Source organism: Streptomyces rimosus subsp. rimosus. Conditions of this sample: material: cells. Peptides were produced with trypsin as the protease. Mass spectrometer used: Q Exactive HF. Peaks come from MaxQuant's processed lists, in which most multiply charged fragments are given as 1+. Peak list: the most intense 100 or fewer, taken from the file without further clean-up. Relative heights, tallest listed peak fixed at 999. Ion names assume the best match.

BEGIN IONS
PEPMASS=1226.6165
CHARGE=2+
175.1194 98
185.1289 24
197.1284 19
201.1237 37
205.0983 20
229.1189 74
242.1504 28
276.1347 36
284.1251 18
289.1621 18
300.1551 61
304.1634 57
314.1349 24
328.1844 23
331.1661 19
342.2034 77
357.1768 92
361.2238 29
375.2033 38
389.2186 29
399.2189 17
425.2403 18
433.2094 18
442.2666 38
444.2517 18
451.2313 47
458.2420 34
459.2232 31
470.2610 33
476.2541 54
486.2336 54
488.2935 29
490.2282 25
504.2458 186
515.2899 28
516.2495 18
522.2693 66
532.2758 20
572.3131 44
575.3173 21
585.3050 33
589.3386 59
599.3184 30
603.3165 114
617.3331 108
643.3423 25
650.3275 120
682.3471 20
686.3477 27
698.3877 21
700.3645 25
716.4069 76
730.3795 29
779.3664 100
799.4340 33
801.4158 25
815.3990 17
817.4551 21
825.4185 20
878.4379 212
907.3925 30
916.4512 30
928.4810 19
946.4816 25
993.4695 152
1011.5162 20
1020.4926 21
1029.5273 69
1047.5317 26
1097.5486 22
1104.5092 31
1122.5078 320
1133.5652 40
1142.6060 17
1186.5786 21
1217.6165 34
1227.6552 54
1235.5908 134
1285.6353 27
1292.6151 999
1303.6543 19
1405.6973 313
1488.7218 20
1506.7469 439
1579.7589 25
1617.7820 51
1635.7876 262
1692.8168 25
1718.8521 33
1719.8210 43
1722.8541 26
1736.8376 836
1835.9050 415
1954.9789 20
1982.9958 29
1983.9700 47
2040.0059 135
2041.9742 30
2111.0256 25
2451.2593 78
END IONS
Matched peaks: y1 +R = 175.12, y2 +E = 304.16, y3 +F = 451.23, y4 +A = 522.27, y5 +Q = 650.33, y6 +E = 779.37, y7 +V = 878.44, y8 +D = 993.47, y9 +E = 1122.51, y10 +I = 1235.59, y11 +G = 1292.62, y12 +I = 1405.70, y13 +T = 1506.75, y14 +E = 1635.79, y15 +T = 1736.84, y16 +V = 1835.91, y17 +F = 1983.00, y18 +G = 2040.01, y18++ = 1020.49, y19 +A = 2111.03, b2 +ID = 229.12, b3 +L = 342.20, b5 +AG = 470.26, b6 +F = 617.33, b7 +V = 716.41, b8 +T = 817.46, b9 +E = 946.48, b10 +T = 1047.53, y9-H2O = 1104.51, y13-H2O = 1488.72, y14-H2O = 1617.78, y15-NH3 = 1719.82, b6-H2O = 599.32, b7-H2O = 698.39, b8-H2O = 799.43, b9-H2O = 928.48, b10-H2O = 1029.53, b11-H2O = 1142.61, a2 = 201.12, a5 = 442.27, a6 = 589.34, parent-H2O++ = 1217.62, int LA = 185.13, int GF = 205.10, int LAG = 242.15, int AGF = 276.13, int DLA = 300.16, int VEQ = 357.18, int AGFV = 375.20, int LAGF = 389.22
Possible sequences: {"IDLAGFVTETIGIEDVEQAFER": "99%"}
Molecular formula: C109H170N26O38 | Bonds covered: 20 of 21 | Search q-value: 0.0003 | From protein: S-(Hydroxymethyl)mycothiol dehydrogenase (SRIMR7_27450, A0ABY3Z6Y7) | Organism: Streptomyces rimosus